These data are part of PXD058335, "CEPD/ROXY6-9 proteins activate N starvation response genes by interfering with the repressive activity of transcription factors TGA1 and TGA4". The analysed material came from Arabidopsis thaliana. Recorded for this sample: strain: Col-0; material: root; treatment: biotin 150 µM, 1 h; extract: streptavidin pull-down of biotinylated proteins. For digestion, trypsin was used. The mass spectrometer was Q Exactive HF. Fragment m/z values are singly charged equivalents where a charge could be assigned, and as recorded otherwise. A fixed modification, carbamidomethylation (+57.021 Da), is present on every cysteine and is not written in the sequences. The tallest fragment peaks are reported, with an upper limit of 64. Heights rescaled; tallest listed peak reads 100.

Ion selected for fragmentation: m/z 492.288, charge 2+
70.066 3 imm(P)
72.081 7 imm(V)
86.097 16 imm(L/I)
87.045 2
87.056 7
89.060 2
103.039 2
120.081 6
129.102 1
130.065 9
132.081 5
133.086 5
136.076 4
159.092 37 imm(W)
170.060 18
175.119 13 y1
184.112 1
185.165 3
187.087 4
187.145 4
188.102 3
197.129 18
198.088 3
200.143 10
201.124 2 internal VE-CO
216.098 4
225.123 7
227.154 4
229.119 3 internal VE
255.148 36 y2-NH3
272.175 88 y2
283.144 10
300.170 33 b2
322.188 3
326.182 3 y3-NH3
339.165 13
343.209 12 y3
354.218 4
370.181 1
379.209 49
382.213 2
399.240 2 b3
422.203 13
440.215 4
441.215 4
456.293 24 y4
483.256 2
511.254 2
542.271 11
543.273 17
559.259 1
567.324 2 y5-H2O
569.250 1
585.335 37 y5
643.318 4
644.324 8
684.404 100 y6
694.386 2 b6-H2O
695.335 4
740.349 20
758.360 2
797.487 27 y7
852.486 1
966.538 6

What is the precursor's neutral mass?
982.561 Da [(m/z − 1.00728) × 2].

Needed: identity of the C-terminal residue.
It is arginine (R).

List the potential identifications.
  WLVELAPR [99%]